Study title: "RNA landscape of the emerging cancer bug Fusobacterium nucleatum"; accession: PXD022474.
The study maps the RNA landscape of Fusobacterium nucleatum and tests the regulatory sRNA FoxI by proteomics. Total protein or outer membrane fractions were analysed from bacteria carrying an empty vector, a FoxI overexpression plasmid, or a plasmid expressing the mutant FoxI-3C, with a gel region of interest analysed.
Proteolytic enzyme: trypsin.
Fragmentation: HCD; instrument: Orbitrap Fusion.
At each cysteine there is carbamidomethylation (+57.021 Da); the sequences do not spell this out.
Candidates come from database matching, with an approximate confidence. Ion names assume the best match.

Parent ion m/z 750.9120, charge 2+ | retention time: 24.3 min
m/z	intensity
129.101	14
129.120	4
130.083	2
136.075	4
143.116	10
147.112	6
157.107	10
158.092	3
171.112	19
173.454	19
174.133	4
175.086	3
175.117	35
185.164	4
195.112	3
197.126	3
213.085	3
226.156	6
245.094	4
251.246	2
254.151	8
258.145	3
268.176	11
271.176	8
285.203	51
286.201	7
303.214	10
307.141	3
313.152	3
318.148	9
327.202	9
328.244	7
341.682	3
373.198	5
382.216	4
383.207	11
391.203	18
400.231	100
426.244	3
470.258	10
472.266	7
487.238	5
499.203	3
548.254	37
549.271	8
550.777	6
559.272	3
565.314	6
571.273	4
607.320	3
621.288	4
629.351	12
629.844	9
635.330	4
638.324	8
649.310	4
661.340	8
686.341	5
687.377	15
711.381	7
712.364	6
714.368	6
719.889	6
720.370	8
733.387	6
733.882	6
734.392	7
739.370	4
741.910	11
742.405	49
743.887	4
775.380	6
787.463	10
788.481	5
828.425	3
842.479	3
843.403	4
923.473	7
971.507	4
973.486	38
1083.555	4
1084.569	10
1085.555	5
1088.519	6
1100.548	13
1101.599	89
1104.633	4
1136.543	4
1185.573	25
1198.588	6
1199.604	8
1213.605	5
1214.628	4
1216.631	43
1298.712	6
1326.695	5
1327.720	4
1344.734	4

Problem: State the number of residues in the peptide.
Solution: It has 13 residues.

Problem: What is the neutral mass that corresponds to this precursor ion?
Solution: 1499.809 Da, where the mass equals 2 times (m/z − 1.00728).

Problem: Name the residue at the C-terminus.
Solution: Arginine, symbol R.

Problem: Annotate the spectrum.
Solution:
  175.117 y_1 +R
  787.463 y_7
  1101.599 y_10 +NAE
  1216.631 y_11 +N[Deamidated]
  1344.734 y_12 +K
  285.203 b_2 +RK
  400.231 b_3 +N[Deamidated]
  714.368 b_6 +NAE
  971.507 b_9 +SGI
  1100.548 b_10 +E
  550.777 b_10(2+)
  1213.605 b_11 +L
  607.320 b_11(2+)
  1326.695 b_12 +L
  158.092 y_1-17
  271.176 y_2-17
  1084.569 y_10-17
  1198.588 y_11-18
  1199.604 y_11-17
  1327.720 y_12-17
  268.176 b_2-17
  382.216 b_3-18
  383.207 b_3-17
  1298.712 a_12
  741.910 parent-18(2+)
  742.405 parent-17(2+)
  258.145 internal-SGI

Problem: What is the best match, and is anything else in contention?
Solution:
#1 RKN[Deamidated]NAESGIELLR | 99%

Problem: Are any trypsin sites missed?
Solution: Yes: after R1 and K2 (2 in all).

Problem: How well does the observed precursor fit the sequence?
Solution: The theoretical value, m/z 750.9101, yields a relative error of +2.6 ppm.

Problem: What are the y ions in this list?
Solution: y1, y7, y10, y11 and y12.